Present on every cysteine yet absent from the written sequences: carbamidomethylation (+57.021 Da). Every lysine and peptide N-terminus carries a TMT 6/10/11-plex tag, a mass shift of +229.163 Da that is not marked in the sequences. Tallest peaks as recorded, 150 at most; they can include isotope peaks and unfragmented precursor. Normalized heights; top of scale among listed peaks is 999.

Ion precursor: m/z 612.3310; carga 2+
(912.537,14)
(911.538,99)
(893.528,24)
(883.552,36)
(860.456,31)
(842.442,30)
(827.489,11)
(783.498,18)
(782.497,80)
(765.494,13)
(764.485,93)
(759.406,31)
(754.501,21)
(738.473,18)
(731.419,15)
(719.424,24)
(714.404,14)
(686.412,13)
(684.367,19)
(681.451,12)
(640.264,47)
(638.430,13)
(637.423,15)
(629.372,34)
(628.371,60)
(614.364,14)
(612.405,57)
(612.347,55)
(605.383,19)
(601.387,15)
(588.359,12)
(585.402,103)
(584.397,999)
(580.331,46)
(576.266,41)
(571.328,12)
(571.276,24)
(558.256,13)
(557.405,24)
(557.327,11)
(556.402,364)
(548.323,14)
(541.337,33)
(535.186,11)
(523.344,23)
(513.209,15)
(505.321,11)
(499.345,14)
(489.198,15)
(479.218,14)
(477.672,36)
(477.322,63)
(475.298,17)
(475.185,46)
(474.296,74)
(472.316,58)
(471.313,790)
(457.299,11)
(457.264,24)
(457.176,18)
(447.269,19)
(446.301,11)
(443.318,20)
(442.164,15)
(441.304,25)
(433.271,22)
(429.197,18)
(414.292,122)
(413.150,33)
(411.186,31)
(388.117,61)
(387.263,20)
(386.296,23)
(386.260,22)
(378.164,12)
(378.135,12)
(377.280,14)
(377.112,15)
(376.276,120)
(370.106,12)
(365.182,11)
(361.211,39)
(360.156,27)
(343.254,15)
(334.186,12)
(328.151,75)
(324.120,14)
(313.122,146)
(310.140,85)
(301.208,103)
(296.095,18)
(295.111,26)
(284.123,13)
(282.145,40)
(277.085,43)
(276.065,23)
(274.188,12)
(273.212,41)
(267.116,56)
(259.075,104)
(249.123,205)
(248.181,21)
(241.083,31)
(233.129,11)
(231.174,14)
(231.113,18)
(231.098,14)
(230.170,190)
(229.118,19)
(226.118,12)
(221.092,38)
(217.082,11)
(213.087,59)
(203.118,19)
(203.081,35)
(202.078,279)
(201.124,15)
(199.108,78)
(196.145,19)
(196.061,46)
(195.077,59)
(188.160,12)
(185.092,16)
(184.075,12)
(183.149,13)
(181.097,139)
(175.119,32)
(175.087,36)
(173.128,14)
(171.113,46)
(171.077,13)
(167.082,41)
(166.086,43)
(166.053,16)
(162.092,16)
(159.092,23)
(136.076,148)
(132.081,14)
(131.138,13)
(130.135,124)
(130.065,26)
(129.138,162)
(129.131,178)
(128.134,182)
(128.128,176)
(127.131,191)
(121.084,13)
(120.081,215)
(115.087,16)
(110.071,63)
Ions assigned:
166.086: y_1
313.122: y_2
442.164: y_3
640.264: y_5
301.208: b_1
414.292: b_2
471.313: b_3
584.397: b_4
681.451: b_5
782.497: b_6
911.538: b_7
249.123: y_2-CH4SO
295.111: y_2-H2O
378.164: y_3-CH4SO
576.266: y_5-CH4SO
764.485: b_6-H2O
893.528: b_7-H2O
273.212: a_1
386.296: a_2
443.318: a_3
556.402: a_4
754.501: a_6
580.331: prec-CH4SO^2+
171.113: LG internal
181.097: PT-H2O internal
199.108: PT internal
213.087: TE-H2O internal
231.098: TE internal
259.075: EM[Oxidation]-H2O internal
277.085: EM[Oxidation] internal
310.140: PTE-H2O internal
328.151: PTE internal
378.135: TEM[Oxidation] internal
475.185: PTEM[Oxidation] internal
120.081: imm(F)
230.170: whole tag
127.131: tag reporter
128.128: tag reporter
128.134: tag reporter
129.131: tag reporter
129.138: tag reporter
130.135: tag reporter
131.138: tag reporter
121.084: imm(F) iso1
231.174: whole tag iso1
472.316: b_3 iso1
557.405: a_4 iso1
585.402: b_4 iso1
765.494: b_6-H2O iso1
783.498: b_6 iso1
912.537: b_7 iso1
Hits:
1) ALGIPTEM[Oxidation]F, 0.99
PTMs: oxidation on M8
Mass error: +0.3 ppm
Share of listed intensity explained: 67%
Cleavages seen: 8 of 8
Neutral mass: 1222.647 Da
Order taken from the database: none

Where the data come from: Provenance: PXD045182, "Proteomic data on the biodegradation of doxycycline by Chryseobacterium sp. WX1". The sample comes from Chryseobacterium sp. P567. The sample: strain: WX1; material: cells; time: 24 h; medium: doxycycline degradation medium. Digestion of the proteins employed trypsin. Note that the data were acquired on Orbitrap Exploris 480 with HCD fragmentation.